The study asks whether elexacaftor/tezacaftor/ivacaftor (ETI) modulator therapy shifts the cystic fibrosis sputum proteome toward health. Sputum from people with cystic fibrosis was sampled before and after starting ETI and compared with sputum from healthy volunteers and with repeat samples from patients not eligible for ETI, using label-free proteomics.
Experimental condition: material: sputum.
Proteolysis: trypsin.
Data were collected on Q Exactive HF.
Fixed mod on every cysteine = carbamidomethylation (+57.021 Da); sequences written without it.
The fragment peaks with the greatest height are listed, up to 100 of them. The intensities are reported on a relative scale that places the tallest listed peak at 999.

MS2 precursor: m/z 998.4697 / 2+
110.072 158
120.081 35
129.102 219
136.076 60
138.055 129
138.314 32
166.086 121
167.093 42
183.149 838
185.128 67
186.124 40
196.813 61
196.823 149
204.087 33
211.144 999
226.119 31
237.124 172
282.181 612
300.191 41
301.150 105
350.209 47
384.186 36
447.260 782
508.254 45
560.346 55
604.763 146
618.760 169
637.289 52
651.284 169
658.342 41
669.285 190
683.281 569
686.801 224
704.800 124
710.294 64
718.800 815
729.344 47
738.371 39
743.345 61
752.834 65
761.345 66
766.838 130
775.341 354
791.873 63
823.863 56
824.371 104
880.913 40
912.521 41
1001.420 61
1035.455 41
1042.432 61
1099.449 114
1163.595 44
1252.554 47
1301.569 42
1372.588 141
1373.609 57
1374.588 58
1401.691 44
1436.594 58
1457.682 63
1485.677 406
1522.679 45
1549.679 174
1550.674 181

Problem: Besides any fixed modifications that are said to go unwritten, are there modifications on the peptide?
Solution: Yes - oxidation on M8.

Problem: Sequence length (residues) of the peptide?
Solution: A total of 18 residues.

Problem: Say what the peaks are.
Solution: 211.14 LP internal, 183.15 LP-CO internal, 718.80 b13(2+), 447.26 y4, 282.18 ALP internal, 683.28 b12(2+), 1485.68 b14-CH4SO, 775.34 b14(2+), 1550.67 b14 M+1, 1549.68 b14, 237.12 y2, 618.76 b11(2+), 110.07 imm. H, 1372.59 b13-CH4SO, 166.09 y1, 1099.45 b10, 301.15 b3, 824.37 b15(2+) M+1, 185.13 AL internal, 710.29 b13-NH3(2+), 1042.43 b9, 1436.59 b13, 823.86 b15(2+), 560.35 y5, 350.21 y3, 1035.46 b10-CH4SO, 186.12 b2, 384.19 b4-H2O, 120.08 imm. F

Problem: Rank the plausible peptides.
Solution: KGDTFSCM(ox)VGHEALPLAF (very strong)